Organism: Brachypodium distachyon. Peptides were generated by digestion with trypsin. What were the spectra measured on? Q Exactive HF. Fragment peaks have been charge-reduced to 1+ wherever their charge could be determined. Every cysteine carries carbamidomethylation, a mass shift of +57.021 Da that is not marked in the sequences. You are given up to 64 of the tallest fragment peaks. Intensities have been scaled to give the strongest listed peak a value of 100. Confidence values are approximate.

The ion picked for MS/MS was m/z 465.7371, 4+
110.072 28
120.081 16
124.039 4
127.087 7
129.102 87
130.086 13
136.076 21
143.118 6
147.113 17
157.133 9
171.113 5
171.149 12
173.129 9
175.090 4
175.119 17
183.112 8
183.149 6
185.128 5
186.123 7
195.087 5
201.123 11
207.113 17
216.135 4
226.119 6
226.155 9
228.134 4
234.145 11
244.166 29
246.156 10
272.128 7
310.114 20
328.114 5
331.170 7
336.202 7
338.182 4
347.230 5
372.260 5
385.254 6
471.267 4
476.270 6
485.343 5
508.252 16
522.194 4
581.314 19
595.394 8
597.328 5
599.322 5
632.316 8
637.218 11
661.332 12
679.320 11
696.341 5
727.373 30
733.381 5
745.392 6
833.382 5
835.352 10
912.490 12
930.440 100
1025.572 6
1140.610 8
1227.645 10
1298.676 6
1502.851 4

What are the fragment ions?
y(1)+ 147.113
y(2)+ 234.145
y(3)+ 347.230
y(4)+ 476.270
y(7)+ 727.373
y(9)+ 912.490
y(10)+ 1025.572
y(11)+ 1140.610
b(3)+ 336.202
b(5)+ 508.252
b(8)+ 835.352
y(1)-H2O+ 129.102
y(1)-NH3+ 130.086
y(2)-H2O+ 216.135
b(9)-H2O+ 930.440
a(2)+ 171.149
internal-HGD 310.114
internal-DPD 328.114
imm H 110.072

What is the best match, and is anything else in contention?
VVHGDPDDLGKGGHELSK
ID confidence: near certain